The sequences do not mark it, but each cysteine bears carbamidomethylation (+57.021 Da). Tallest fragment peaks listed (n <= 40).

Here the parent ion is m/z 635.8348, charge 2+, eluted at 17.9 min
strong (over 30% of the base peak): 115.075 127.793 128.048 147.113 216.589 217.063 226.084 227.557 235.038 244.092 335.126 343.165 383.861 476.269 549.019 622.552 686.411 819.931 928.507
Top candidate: ENVNQPITLDK
How sure: 0.99
Competing matches: n/a
Elemental formula: C54H91N15O20
Theoretical neutral mass: 1269.6565 Da
Precursor error: -1.1 ppm
Matched intensity: 44%
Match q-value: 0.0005
Protein: Proteasome endopeptidase complex (H312_01883, A0A059F0M8)
Location: 212-222
Fragment matches: 686.411 y6, 244.092 b2, 147.113 y1, 226.084 b2-H2O, 476.269 y4, 928.507 y8, 343.165 b3

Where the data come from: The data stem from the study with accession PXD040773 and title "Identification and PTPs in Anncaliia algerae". The specimen is from Anncaliia algerae. The sample: material: purified polar tubes from germinated spores; extract: sequential extract: 2.5% SDS, then 2.5% SDS with 100 mM DTT. Digestion of the proteins employed trypsin. Fragmentation by HCD; spectra measured on Q Exactive HF.